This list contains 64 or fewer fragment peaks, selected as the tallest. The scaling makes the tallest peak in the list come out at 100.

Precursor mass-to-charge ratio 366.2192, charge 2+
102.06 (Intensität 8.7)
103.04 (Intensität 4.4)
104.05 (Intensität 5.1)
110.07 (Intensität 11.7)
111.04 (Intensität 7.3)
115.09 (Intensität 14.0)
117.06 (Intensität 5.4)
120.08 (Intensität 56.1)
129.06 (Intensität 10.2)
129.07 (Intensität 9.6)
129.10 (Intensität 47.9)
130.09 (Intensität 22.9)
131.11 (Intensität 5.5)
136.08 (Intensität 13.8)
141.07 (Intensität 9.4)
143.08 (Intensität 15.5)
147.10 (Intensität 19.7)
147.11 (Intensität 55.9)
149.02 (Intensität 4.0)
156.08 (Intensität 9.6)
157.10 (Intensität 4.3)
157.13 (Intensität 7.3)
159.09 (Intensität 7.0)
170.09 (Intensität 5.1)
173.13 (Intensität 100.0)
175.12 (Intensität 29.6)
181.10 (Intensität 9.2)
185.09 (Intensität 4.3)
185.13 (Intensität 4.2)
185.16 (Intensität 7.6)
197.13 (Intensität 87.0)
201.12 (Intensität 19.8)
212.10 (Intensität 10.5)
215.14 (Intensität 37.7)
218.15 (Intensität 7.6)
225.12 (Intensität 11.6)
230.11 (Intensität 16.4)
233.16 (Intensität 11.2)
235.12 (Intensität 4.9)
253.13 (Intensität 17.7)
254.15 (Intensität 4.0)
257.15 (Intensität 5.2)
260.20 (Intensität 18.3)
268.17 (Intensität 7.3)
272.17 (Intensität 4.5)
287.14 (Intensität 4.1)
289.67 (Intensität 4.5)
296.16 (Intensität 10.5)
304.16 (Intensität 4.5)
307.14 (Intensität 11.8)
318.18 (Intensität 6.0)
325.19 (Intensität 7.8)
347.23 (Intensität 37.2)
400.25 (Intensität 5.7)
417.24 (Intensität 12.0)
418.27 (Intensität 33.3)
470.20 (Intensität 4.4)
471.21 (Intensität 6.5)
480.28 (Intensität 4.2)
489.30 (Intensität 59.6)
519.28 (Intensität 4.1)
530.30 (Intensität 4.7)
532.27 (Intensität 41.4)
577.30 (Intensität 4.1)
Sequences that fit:
1) ELAASLK | secure
PTMs: none
Elemental formula: C32H58N8O11
Precursor mass error: +1.8 ppm
Intensity explained: 38%
Bonds covered: 5 of 6
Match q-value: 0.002
Neutral mass: 730.424 Da
What each peak is: {"y1": 147.11, "y2": 260.20, "y3": 347.23, "y4": 418.27, "y5": 489.30, "y1-H2O": 129.10, "y1-NH3": 130.09, "y4-H2O": 400.25, "y4-NH3²⁺": 201.12, "b2-H2O": 225.12, "b3-H2O": 296.16, "a1": 102.06, "a2": 215.14, "int AAS-H2O": 212.10, "int AAS": 230.11}

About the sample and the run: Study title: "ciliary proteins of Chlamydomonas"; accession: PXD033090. The sample comes from Chlamydomonas reinhardtii. Proteins were digested with trypsin. The peptide ions were fragmented by HCD; the mass spectrometer was Q Exactive HF.